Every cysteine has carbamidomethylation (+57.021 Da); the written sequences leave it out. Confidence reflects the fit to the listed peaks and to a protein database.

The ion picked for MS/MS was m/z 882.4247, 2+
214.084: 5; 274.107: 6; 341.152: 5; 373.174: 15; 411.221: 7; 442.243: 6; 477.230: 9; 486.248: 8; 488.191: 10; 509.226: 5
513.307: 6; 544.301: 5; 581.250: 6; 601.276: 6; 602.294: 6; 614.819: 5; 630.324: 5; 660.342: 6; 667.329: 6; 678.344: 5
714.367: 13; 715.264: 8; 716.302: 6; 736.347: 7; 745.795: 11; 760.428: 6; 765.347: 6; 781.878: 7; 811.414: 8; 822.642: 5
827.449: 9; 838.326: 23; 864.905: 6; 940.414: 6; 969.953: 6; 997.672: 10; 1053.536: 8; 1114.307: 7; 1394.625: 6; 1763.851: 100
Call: KLEDDILVMDDQ(deam)NSK, 50% / KLEDDILVMDDQN(deam)SK, 20%
Fragment assignments (best match):
| m/z | ion |
|---|---|
| 477.230 | y4 |
| 838.326 | y7 |
| 486.248 | b4 |
| 601.276 | b5 |
| 714.367 | b6 |
| 827.449 | b7 |

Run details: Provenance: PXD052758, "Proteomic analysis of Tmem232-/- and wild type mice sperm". Sample source (organism): Mus musculus. Recorded for this sample: material: sperm from caudal epididymis; time: 8 weeks old; multiplexed genotypes: Tmem232 knockout and wild type. The proteins underwent trypsin digestion. The instrument used was timsTOF Pro. Charge deconvolution was applied to those fragments whose charge was readable.